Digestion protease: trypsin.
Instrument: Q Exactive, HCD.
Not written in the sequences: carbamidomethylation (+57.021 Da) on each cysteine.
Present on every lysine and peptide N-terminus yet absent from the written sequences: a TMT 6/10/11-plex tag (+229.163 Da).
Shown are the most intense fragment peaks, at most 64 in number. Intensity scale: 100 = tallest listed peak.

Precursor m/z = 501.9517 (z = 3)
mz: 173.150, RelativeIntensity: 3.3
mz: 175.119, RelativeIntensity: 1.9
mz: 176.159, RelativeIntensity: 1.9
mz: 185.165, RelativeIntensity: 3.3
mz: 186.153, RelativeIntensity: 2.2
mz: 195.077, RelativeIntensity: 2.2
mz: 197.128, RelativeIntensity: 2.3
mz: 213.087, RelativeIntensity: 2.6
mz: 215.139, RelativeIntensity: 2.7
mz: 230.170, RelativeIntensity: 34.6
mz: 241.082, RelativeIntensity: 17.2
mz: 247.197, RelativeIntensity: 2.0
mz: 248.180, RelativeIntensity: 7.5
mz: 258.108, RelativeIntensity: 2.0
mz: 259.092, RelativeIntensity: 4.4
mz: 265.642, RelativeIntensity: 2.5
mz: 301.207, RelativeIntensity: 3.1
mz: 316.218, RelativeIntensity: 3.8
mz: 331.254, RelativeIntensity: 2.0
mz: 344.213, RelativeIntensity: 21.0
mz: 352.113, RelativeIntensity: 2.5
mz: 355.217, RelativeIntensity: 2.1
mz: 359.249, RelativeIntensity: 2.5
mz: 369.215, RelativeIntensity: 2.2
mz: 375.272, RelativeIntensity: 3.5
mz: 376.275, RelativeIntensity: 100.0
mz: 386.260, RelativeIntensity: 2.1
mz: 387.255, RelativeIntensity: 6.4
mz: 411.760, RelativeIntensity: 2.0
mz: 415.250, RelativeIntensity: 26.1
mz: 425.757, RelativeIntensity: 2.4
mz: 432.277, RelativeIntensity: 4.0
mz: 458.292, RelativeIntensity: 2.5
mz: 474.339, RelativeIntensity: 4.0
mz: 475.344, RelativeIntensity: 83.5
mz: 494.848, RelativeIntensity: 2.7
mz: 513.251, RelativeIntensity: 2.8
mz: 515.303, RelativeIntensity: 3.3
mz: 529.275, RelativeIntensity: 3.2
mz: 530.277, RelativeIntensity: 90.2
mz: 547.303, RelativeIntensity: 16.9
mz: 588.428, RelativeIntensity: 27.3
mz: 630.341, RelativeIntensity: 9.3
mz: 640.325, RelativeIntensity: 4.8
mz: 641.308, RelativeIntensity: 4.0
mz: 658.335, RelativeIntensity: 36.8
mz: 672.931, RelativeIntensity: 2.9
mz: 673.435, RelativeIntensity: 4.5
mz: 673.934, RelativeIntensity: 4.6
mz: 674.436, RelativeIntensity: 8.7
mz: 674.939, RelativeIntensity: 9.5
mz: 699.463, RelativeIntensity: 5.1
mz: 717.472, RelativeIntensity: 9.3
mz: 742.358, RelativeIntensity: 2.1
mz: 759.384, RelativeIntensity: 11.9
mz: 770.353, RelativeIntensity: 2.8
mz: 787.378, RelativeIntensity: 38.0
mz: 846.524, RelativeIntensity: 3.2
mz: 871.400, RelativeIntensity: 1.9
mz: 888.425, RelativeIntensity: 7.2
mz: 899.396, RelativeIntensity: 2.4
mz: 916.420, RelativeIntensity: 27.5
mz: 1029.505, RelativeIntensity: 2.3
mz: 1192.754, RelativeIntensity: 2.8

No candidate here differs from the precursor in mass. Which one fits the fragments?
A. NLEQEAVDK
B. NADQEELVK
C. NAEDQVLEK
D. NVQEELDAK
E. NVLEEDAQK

Answer B: NADQEELVK.

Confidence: 99%
Marked peaks:
- 376.275: y_1+
- 475.344: y_2+
- 588.428: y_3+
- 717.472: y_4+
- 344.213: b_1+
- 415.250: b_2+
- 530.277: b_3+
- 658.335: b_4+
- 787.378: b_5+
- 916.420: b_6+
- 1029.505: b_7+
- 359.249: y_1-NH3+
- 699.463: y_4-H2O+
- 513.251: b_3-NH3+
- 640.325: b_4-H2O+
- 641.308: b_4-NH3+
- 770.353: b_5-NH3+
- 899.396: b_6-NH3+
- 316.218: a_1+
- 387.255: a_2+
- 630.341: a_4+
- 759.384: a_5+
- 888.425: a_6+
- 241.082: int(EE-H2O)
- 258.108: int(QE)
- 259.092: int(EE)
- 230.170: tag ion